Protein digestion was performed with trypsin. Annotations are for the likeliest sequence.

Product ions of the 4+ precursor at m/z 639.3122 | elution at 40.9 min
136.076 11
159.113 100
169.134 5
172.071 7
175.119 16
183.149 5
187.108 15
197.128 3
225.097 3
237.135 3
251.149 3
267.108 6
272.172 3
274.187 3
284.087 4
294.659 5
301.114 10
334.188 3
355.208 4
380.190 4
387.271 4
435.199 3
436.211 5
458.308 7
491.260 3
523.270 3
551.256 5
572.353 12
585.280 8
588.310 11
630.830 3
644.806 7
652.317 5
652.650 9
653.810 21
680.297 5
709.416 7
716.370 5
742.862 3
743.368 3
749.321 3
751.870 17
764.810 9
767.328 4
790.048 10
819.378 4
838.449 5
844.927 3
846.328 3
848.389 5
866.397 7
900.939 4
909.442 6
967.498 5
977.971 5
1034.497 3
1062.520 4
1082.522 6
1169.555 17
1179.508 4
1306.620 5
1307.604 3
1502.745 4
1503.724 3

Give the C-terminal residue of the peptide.
R, that is, arginine.

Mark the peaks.
y1 +R at 175.119, y2 +V at 274.187, y3 +I at 387.271, y4 +A at 458.308, y5 +N at 572.353, y6 +H at 709.416, y6++ at 355.208, y7 +E at 838.449, y8 +E at 967.498, y9 +D at 1082.522, y10 +S at 1169.555, y10++ at 585.280, y11 +H at 1306.620, y11++ at 653.810, y11+++ at 436.211, y13 +PV at 1502.745, y13++ at 751.870, y15++ +SV at 844.927, y16++ +E at 909.442, y17++ +H at 977.971, y17+++ at 652.317, y21+++ at 790.048, b2 +SV at 187.108, b8 at 866.397, y11-H2O++ at 644.806, y13-H2O++ at 742.862, y16-NH3++ at 900.939, b8-H2O at 848.389, a2 at 159.113, internal VP-CO at 169.134, internal GN at 172.071, internal VP at 197.128, internal HS at 225.097, internal VH at 237.135, internal LH at 251.149, internal HE at 267.108, internal GNE at 301.114, internal PVH at 334.188, internal ELH at 380.190, y17+++ M+1 at 652.650, y13-H2O++ M+1 at 743.368

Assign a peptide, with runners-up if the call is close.
SVGNELHESVPVHSDEEHNAIVR
How sure: almost certain

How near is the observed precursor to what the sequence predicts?
Calculated m/z 639.3125 implies an error of -0.4 ppm.

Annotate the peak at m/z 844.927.
It is y15++ at m/z 844.927: the last 15 residues (SVPVHSDEEHNAIVR), charge 2+.

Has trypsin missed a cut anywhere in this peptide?
No site was missed.

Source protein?
serine--tRNA ligase (PTSG_07277, F2UIY8, Salpingoeca rosetta), residues 147 to 169.